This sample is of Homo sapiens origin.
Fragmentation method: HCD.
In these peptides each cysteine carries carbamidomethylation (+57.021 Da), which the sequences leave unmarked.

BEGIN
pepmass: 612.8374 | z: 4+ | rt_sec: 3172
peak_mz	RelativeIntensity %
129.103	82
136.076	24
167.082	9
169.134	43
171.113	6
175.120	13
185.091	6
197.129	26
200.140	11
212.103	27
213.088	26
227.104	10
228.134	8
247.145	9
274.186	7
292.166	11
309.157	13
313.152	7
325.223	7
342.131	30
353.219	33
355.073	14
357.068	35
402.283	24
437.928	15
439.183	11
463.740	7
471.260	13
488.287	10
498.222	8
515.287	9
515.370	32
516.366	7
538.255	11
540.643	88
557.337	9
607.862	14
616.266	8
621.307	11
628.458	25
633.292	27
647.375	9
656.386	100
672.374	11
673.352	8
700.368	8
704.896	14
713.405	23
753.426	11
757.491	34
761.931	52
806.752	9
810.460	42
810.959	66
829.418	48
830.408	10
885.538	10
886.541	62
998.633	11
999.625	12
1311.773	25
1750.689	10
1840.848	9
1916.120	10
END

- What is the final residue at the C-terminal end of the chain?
  The residue is valine (V).

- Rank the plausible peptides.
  {"YKPVPDEPPNPTNIEEILKRV": "99%"}

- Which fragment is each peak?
  274.186 y2
402.283 y3
515.370 y4
628.458 y5
757.491 y6
886.541 y7
999.625 y8
557.337 y9(2+)
607.862 y10(2+)
1311.773 y11
656.386 y11(2+)
437.928 y11(3+)
713.405 y12(2+)
761.931 y13(2+)
810.460 y14(2+)
540.643 y14(3+)
292.166 b2
488.287 b4
700.368 b6
829.418 b7
463.740 b8(2+)
647.375 y11-H2O(2+)
704.896 y12-NH3(2+)
753.426 y13-NH3(2+)
471.260 b4-NH3
672.374 a6
169.134 int. PV-CO
185.091 int. PD-CO
197.129 int. PV
200.140 int. NI-CO
212.103 int. PN
213.088 int. PD
227.104 int. EP
228.134 int. NI
309.157 int. PPN
313.152 int. NPT
325.223 int. KPV
342.131 int. PDE
439.183 int. PDEP
538.255 int. PVPDE
136.076 imm. Y
810.959 y14(2+) M+1

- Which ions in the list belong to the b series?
  b2, b4, b6, b7 and b8.

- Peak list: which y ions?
  y2, y3, y4, y5, y6, y7, y8, y9, y10, y11, y12, y13 and y14.